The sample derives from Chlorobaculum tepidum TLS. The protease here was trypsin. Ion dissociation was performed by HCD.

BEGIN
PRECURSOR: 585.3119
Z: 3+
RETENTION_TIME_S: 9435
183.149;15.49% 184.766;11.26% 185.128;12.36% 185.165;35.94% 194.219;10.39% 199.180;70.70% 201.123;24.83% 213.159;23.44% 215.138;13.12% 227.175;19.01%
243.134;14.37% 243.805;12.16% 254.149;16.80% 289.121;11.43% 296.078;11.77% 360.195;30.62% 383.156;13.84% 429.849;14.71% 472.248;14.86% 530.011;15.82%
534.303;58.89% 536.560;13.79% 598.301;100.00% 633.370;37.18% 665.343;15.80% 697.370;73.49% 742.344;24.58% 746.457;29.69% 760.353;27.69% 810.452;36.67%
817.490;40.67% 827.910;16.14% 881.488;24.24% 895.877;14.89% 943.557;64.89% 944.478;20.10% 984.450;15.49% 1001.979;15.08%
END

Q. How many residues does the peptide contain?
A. Number of residues: 15.

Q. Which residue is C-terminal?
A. Arginine (R).

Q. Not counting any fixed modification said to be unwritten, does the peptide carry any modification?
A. Yes, the peptide has oxidation on M3 and oxidation on M13.

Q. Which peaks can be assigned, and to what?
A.
598.301,y4
697.370,y5 +V
810.452,y6 +L
881.488,y7 +A
213.159,b2 +VI
360.195,b3 +M(+15.99)
760.353,b7
944.478,b9 +IA
534.303,y4-CH4SO
633.370,y5-CH4SO
746.457,y6-CH4SO
817.490,y7-CH4SO
742.344,b7-H2O
185.165,a2

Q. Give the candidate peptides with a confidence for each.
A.
1. VIM(+15.99)PDSTIALVYM(+15.99)LR (0.99)

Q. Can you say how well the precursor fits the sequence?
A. Theory gives m/z 585.3124; the error is then -0.9 ppm.

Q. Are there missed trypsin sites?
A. No, none.